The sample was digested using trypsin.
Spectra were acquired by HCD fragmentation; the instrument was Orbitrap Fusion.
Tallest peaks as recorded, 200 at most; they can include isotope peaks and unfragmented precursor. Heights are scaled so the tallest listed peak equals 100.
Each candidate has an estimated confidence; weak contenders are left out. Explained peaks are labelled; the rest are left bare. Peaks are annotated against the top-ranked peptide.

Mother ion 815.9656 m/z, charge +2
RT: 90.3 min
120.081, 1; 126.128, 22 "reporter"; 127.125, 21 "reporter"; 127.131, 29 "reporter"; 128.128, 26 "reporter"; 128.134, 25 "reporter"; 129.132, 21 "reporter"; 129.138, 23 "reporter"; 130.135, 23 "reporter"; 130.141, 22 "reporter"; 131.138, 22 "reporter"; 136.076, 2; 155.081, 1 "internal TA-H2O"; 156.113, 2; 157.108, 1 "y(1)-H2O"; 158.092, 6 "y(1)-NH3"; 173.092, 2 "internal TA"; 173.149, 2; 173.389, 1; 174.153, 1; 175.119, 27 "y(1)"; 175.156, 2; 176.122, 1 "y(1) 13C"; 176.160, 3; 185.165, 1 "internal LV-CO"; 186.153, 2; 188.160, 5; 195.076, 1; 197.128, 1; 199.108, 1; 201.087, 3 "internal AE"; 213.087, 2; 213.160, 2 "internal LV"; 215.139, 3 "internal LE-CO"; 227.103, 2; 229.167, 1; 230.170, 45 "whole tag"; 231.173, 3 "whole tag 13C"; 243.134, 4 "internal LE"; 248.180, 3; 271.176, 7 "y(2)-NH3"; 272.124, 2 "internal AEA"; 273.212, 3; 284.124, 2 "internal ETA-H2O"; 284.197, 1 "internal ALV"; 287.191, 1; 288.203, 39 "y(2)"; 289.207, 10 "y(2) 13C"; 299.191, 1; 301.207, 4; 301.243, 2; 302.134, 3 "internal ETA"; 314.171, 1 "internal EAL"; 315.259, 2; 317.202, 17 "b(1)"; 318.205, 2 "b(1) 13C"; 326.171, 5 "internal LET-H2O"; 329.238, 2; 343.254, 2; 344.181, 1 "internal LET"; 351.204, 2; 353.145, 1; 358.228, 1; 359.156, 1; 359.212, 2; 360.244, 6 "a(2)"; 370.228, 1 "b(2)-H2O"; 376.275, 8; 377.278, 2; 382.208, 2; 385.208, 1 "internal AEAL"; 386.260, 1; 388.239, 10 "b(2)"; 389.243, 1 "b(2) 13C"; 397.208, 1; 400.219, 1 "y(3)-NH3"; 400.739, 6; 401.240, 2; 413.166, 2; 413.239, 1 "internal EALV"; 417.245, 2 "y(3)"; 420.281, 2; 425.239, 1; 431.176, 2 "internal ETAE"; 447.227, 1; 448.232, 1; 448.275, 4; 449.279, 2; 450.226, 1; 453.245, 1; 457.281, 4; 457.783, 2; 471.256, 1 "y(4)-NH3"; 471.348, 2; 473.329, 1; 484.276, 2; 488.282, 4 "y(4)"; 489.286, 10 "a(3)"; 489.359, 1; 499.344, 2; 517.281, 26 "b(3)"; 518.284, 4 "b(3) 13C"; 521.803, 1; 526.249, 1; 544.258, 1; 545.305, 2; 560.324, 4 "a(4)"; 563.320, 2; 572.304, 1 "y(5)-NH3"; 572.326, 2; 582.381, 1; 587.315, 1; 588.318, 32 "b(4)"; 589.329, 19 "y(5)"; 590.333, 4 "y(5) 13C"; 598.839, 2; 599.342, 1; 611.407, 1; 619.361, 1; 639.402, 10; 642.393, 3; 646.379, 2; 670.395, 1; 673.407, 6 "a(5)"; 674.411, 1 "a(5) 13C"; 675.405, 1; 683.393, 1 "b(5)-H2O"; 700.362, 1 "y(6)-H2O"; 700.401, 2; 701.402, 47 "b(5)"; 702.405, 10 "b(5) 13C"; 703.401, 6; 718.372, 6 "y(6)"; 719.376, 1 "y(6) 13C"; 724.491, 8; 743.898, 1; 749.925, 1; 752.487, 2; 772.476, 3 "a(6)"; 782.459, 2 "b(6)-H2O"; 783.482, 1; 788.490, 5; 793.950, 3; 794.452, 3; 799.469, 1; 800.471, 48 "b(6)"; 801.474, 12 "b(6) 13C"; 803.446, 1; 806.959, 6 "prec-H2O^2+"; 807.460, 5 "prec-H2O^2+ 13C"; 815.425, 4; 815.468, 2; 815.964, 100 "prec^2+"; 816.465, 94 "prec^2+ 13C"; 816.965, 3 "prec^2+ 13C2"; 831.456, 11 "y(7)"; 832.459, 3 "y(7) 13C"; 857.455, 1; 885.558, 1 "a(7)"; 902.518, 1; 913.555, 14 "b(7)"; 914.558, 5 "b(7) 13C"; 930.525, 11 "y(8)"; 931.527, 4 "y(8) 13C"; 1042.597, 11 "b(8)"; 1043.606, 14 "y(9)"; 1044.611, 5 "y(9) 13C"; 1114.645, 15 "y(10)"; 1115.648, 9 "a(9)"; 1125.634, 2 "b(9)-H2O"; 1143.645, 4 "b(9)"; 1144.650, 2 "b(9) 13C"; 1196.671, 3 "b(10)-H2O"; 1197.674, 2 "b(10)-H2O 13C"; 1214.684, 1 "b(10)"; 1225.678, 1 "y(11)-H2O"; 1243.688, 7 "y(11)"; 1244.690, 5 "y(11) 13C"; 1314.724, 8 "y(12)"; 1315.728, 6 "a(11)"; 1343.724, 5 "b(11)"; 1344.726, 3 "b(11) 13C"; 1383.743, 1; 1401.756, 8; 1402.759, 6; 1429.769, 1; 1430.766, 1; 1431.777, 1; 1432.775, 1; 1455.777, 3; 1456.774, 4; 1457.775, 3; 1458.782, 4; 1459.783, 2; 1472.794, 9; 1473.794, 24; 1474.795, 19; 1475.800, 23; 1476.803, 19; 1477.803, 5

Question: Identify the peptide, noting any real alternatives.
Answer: [TMT6plex]-SAEALVLETAEIR (very strong)

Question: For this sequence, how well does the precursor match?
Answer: Compared with the calculated m/z (815.9643), the error amounts to +1.6 ppm.

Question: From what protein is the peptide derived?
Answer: Host cell factor (Hcf, Q9V4C8), residues 1141 to 1153.

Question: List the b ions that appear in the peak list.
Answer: b1, b2, b3, b4, b5, b6, b7, b8, b9, b10 and b11.

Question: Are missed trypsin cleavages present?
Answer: No site was missed.